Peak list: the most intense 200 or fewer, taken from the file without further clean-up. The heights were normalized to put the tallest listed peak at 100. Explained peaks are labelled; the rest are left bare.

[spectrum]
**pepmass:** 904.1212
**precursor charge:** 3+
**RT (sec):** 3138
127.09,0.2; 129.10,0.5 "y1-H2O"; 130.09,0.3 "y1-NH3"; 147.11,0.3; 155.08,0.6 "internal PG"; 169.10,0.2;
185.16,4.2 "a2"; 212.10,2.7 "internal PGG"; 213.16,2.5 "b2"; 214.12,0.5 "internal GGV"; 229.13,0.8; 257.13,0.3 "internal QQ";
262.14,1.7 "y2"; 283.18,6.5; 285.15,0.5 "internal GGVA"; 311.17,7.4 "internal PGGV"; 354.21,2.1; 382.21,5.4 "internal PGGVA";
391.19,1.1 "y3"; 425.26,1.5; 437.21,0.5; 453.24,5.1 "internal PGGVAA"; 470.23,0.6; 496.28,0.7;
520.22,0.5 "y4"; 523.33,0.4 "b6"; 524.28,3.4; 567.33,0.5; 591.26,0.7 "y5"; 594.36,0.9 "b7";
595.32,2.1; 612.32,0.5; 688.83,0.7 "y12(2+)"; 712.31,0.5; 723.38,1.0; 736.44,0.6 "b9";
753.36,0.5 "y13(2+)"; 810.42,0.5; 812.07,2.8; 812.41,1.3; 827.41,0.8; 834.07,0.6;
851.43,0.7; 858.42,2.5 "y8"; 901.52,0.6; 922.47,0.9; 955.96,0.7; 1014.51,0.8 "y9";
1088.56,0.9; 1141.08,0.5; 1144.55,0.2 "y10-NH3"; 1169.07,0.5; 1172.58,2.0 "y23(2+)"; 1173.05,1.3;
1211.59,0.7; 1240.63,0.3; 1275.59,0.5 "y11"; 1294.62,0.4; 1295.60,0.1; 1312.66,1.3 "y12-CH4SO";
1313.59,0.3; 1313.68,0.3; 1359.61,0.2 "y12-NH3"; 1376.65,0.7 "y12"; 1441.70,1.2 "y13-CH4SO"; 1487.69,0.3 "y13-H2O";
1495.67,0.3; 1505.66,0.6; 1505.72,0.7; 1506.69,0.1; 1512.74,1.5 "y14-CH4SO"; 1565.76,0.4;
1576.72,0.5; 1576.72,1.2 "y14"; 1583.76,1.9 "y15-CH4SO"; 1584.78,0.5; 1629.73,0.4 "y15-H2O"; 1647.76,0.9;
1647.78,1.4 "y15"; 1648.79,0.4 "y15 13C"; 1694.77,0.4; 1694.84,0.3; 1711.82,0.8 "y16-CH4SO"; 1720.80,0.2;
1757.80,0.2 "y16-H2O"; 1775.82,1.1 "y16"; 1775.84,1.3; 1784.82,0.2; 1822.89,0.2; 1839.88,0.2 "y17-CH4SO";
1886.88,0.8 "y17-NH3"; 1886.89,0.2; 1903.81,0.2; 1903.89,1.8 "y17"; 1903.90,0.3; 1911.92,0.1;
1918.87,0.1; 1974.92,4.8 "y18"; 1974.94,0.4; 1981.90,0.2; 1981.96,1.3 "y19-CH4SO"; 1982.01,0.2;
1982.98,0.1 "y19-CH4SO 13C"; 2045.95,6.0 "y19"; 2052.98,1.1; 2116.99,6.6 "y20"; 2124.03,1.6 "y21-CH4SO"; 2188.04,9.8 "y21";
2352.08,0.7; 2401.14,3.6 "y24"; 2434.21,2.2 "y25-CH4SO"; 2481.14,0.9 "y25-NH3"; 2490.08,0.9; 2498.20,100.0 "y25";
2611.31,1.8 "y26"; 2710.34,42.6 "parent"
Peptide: VIPGGVAAAAQQAAETNM(+15.99)RPGLAEEDK
Conf.: 99%
Close rivals: n/a
Molecular formula: C113H188N34O41S; Theoretical neutral mass: 2709.3392 Da; Precursor mass error: +1.0 ppm; Share of listed intensity explained: 84%; Bond coverage: 21 of 26; Order not fixed by the main ion series: G5-V6, N17-M18, P20-L22, D26-K27

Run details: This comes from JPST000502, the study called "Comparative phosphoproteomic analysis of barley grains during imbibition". Recorded for this sample: organism: Hordeum vulgare; strain: Golden Promise; material: embryo; extract: phosphopeptide enrichment (HAMMOC, titania). Enzyme: trypsin. The experiment used TripleTOF 5600 as its mass spectrometer.